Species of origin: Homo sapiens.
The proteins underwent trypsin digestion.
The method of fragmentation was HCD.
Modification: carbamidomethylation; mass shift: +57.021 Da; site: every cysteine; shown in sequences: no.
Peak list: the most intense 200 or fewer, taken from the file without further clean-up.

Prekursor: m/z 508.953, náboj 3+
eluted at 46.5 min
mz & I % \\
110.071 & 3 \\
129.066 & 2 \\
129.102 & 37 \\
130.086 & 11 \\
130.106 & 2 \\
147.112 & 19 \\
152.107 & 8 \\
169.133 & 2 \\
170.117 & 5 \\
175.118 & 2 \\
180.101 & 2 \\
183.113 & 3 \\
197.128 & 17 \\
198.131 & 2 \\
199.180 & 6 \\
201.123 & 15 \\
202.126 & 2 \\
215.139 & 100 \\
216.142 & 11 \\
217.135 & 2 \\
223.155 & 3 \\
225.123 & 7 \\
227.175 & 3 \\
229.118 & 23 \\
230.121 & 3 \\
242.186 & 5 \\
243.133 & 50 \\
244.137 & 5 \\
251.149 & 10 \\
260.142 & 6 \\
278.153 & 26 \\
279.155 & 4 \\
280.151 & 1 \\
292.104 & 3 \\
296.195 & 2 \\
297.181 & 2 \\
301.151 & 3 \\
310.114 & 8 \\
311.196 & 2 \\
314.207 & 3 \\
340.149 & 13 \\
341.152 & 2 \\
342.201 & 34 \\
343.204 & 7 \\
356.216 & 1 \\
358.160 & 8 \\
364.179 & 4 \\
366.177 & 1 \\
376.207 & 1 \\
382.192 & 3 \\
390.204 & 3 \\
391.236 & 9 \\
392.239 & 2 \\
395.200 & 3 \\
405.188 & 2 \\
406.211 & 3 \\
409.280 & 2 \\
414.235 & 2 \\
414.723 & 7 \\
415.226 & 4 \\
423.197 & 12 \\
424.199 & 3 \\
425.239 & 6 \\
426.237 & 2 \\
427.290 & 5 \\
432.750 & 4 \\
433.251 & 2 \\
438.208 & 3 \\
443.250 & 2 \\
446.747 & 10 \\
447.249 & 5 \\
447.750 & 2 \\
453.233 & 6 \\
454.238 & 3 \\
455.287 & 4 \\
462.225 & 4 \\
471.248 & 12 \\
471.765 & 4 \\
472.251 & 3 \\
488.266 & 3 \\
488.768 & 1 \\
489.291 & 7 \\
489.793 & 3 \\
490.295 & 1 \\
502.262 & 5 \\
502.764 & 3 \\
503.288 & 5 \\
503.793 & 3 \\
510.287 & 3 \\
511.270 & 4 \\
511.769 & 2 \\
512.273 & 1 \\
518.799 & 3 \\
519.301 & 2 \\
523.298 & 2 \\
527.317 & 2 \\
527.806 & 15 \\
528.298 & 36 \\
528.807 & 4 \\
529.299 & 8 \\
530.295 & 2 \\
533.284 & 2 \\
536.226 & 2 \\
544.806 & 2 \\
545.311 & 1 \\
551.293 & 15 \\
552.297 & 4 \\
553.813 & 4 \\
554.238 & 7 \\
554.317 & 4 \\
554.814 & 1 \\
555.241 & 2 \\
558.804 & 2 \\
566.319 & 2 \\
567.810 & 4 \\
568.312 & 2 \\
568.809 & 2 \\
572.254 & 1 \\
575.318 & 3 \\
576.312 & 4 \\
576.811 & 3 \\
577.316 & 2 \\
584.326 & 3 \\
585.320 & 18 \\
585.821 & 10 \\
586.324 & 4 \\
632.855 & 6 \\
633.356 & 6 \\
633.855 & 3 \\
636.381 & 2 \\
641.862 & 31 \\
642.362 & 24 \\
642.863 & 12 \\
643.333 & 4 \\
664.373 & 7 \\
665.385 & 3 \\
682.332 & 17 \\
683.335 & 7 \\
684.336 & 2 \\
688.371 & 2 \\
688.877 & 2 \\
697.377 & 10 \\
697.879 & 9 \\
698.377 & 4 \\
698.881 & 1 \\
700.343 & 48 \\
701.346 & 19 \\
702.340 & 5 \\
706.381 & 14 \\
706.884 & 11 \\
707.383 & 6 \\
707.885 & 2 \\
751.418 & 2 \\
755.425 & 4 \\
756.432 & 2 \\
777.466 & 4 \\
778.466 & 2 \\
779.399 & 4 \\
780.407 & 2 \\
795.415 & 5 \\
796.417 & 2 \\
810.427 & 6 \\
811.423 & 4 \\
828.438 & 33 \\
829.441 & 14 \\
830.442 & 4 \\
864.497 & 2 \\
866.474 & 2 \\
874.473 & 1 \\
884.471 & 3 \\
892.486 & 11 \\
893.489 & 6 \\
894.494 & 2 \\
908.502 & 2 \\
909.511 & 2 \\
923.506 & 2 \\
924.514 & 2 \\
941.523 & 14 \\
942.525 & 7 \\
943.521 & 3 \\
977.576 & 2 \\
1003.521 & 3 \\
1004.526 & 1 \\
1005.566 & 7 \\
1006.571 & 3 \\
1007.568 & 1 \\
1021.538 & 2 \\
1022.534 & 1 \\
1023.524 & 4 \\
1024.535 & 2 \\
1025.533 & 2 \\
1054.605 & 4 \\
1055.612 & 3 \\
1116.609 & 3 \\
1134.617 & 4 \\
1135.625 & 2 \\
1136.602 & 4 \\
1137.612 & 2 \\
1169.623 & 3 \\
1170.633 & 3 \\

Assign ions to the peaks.
110.071 → imm(H)
129.102 → y1-H2O+
130.086 → y1-NH3+
130.106 → y1-H2O+ iso1
147.112 → y1+
199.180 → int(LL-CO)
201.123 → int(ID-CO)
202.126 → int(ID-CO) iso1
215.139 → a2+
216.142 → a2+ iso1
223.155 → int(HL-CO)
225.123 → b2-H2O+
227.175 → int(LL)
229.118 → int(ID)
230.121 → int(ID) iso1
242.186 → int(LK)
243.133 → b2+
244.137 → b2+ iso1
251.149 → int(HL)
260.142 → y2-H2O+
278.153 → y2+
279.155 → y2+ iso1
301.151 → int(KGD)
310.114 → int(GDH)
340.149 → int(EID-H2O)
341.152 → int(EID-H2O) iso1
342.201 → int(IDL)
343.204 → int(IDL) iso1
356.216 → b3+
358.160 → int(EID)
366.177 → int(DHL)
382.192 → int(HLM)
391.236 → y3+
392.239 → y3+ iso1
406.211 → y7-NH3++
414.235 → int(LKGD)
414.723 → y7++
415.226 → y7++ iso1
423.197 → int(GDHL)
424.199 → int(GDHL) iso1
438.208 → int(KGDH)
443.250 → a4+
453.233 → b4-H2O+
454.238 → b4-H2O+ iso1
455.287 → int(IDLL)
471.248 → b4+
472.251 → b4+ iso1
510.287 → y4-H2O+
511.270 → y4-NH3+
512.273 → y4-NH3+ iso1
518.799 → y9-H2O++
519.301 → y9-H2O++ iso1
527.806 → y9++
528.298 → y4+
529.299 → y4+ iso1
558.804 → b10-H2O++
566.319 → b5-H2O+
567.810 → b10++
568.312 → b10++ iso1
568.809 → b10++ iso2
576.312 → y10-H2O++
576.811 → y10-H2O++ iso1
577.316 → y10-H2O++ iso2
584.326 → b5+
585.320 → y10++
585.821 → y10++ iso1
586.324 → y10++ iso2
632.855 → y11-H2O++
633.356 → y11-H2O++ iso1
633.855 → y11-H2O++ iso2
641.862 → y11++
642.362 → y11++ iso1
642.863 → y11++ iso2
682.332 → y6-H2O+
683.335 → y6-H2O+ iso1
684.336 → y6-H2O+ iso2
697.377 → y12-H2O++
697.879 → y12-H2O++ iso1
698.377 → y12-H2O++ iso2
698.881 → y12-H2O++ iso3
700.343 → y6+
701.346 → y6+ iso1
706.381 → y12++
706.884 → y12++ iso1
707.383 → y12++ iso2
707.885 → y12++ iso3
810.427 → y7-H2O+
811.423 → y7-H2O+ iso1
828.438 → y7+
829.441 → y7+ iso1
830.442 → y7+ iso2
923.506 → y8-H2O+
924.514 → y8-H2O+ iso1
941.523 → y8+
942.525 → y8+ iso1
943.521 → y8+ iso2
1054.605 → y9+
1055.612 → y9+ iso1
1116.609 → b10-H2O+
1134.617 → b10+
1135.625 → b10+ iso1
1169.623 → y10+
1170.633 → y10+ iso1

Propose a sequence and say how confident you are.
LEIDLLKGDHLMK
Posterior probability: 99%
Alternative assignments: none found

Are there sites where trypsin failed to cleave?
Missed cleavages: 1; C-terminal to K7.

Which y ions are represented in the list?
y1, y2, y3, y4, y6, y7, y8, y9, y10, y11 and y12.